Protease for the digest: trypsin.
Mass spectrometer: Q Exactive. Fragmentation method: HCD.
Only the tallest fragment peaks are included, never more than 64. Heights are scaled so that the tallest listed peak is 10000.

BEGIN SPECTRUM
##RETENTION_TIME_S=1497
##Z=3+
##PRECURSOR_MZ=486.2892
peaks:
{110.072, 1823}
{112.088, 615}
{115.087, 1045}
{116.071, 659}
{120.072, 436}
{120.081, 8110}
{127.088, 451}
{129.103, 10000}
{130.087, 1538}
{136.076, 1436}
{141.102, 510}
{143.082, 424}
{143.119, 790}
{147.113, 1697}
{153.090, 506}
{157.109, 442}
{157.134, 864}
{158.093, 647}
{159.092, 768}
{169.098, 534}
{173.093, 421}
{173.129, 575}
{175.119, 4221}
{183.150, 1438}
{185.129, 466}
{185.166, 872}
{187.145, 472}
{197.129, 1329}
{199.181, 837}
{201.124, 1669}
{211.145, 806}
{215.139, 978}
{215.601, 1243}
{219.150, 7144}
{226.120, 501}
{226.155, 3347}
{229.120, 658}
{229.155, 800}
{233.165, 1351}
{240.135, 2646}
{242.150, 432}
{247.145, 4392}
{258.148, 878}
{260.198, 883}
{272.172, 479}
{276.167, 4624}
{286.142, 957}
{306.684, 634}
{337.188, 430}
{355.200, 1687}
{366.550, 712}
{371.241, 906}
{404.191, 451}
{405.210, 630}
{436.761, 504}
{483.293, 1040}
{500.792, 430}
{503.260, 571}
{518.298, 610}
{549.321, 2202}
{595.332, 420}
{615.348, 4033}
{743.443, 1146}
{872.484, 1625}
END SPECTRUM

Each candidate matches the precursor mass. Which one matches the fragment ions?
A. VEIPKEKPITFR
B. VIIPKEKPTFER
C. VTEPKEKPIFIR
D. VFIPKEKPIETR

Best fit: D
Totals of matched b and y ions: 2 for A, 2 for B, 2 for C and 10 for D.

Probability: 0.99
Ion assignments:
  120.081 immonium F
  219.150 a2
  276.167 y2
  247.145 b2
  175.119 y1
  615.348 y5
  226.155 internal-PK
  549.321 y9(2+)
  355.200 internal-PKE
  872.484 y7
  183.150 internal-IP-CO
  743.443 y6
  483.293 internal-PKEK
  211.145 internal-IP
  366.550 y9(3+)
  158.093 y1-NH3
  405.210 y3
  112.088 immonium R-NH3
  518.298 y4
  157.109 y1-H2O
  337.188 internal-PKE-H2O
  500.792 y8(2+)